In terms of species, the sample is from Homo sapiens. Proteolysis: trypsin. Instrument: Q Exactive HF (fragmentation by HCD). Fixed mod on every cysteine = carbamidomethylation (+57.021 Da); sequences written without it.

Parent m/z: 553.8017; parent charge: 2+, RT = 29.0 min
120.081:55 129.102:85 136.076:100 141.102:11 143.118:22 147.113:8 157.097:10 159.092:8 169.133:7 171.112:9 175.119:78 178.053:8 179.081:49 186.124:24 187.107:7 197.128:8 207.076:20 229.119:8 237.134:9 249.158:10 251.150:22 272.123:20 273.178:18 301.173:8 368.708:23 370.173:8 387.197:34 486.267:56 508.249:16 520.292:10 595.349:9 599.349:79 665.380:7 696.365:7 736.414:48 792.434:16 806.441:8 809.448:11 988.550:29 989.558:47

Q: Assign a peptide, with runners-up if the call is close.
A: [+43.0058]-IDVHLVPDR
ID confidence: 0.85
Competing matches: something else (0.15)

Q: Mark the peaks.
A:
ion	m/z
y1	175.12
y3	387.20
y4	486.27
y5	599.35
y6	736.41
y6 2+	368.71
b1	157.10
b2	272.12
b4	508.25
y3-NH3	370.17
a1	129.10
int. VP-CO	169.13
int. VP	197.13
int. VH	237.13
int. HL	251.15

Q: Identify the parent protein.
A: Complement factor H (CFH, P08603), residues 574 to 582.

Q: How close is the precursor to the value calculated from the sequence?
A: Error +0.8 ppm vs. calculated m/z 553.8013.